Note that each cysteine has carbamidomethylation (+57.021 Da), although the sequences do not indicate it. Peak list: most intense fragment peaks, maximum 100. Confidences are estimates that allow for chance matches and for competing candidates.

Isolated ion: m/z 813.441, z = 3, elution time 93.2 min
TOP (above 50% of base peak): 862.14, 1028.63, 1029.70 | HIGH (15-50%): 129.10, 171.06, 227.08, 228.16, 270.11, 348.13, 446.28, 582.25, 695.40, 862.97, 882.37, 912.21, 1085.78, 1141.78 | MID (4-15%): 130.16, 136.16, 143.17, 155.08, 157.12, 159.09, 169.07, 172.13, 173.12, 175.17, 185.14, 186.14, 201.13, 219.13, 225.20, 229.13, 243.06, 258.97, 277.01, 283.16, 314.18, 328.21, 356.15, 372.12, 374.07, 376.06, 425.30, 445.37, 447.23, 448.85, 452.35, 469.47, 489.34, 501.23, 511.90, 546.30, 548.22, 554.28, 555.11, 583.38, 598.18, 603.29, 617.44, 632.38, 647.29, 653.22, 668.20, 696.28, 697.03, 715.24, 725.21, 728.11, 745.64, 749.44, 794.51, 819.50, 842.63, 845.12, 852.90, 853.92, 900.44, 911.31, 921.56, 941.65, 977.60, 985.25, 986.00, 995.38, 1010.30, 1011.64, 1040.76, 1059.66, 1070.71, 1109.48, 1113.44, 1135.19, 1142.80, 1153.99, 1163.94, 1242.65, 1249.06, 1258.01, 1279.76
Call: IGVAEFVPEFAHLPSVLGEGNKK
Match confidence: probable, 90%
Competing matches: none
Modifications: none
Formula: C113H176N28O32
Calculated mass: 2437.3005 Da
Intensity explained: 35%
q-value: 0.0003
Protein: Glutamate--tRNA ligase (gltX, A0QUY7)
Protein positions: 234-256
Species: Mycolicibacterium smegmatis
Order not fixed by the main ion series: I1-G2, A4-E5, P8-H12, P14-L17, G18-E19, G20-K23
Fragment assignments: 446.28 [y4] | 632.38 [y6] | 1028.63 [y10] | 1141.78 [y11] | 862.14 [y16(2+)] | 985.25 [y18(2+)] | 171.06 [b2] | 270.11 [b3] | 617.44 [b6] | 129.10 [y1-H2O] | 1011.64 [y10-NH3] | 452.35 [b5-H2O] | 697.03 [b13-H2O(2+)] | 143.17 [a2] | 745.64 [y7 or b14-H2O(2+)] | 1029.70 [y10 M+1] | 1142.80 [y11 M+1]

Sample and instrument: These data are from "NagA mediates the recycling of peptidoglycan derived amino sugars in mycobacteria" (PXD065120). The origin of the sample is Mycolicibacterium smegmatis. Recorded for this sample: material: whole cells; medium: Middlebrook 7H9; time: mid-exponential phase (OD600 0.8); genotype: nagA deletion mutant. Digested with trypsin. Which instrument? Orbitrap Fusion. Fragment masses are of low resolution, good to about 0.5 m/z.